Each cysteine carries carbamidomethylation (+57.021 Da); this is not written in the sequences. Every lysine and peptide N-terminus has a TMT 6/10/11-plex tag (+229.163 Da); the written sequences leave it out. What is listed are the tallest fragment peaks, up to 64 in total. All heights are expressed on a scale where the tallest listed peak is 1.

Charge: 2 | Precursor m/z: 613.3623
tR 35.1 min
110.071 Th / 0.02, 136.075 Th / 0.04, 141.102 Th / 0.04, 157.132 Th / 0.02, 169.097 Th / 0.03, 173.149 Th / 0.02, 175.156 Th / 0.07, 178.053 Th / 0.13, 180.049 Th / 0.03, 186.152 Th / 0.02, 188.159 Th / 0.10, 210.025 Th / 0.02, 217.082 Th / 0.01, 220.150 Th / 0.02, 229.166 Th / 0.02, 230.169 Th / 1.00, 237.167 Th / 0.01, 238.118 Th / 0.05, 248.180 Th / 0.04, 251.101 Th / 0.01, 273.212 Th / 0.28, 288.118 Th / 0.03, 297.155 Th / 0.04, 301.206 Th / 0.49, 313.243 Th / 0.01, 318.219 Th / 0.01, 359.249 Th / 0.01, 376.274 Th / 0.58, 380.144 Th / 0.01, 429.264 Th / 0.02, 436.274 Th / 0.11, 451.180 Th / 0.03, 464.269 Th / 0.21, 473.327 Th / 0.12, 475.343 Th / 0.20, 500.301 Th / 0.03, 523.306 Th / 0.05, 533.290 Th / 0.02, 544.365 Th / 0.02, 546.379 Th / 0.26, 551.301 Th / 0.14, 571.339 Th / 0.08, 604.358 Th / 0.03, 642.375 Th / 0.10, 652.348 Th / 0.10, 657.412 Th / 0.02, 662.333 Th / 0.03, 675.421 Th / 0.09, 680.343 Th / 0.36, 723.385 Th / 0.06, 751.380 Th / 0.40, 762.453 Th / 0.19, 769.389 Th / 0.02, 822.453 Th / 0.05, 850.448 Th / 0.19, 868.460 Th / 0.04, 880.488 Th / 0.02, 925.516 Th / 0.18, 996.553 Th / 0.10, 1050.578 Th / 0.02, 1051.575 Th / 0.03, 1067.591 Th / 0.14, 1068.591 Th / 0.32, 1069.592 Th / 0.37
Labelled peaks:
mz,ion
376.274,y(1)
475.343,y(2)
546.379,y(3)
675.421,y(4)
762.453,y(5)
925.516,y(6)
301.206,b(1)
464.269,b(2)
551.301,b(3)
680.343,b(4)
751.380,b(5)
850.448,b(6)
359.249,y(1)-NH3
657.412,y(4)-H2O
533.290,b(3)-H2O
662.333,b(4)-H2O
273.212,a(1)
436.274,a(2)
523.306,a(3)
652.348,a(4)
723.385,a(5)
822.453,a(6)
604.358,precursor-H2O++
217.082,internal SE
251.101,internal YS
288.118,internal SEA
380.144,internal YSE
451.180,internal YSEA
136.075,Y immonium
230.169,tag ion
Interpretation: AYSEAVK
ID confidence: confident
Chemical formula: C50[13C]8H94N10[15N]2O16 | Calculated monoisotopic mass: 1224.7120 Da | Precursor error: -1.6 ppm | Intensity explained: 71% | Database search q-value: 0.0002 | Order taken from the database: none

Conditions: Digestion enzyme: trypsin.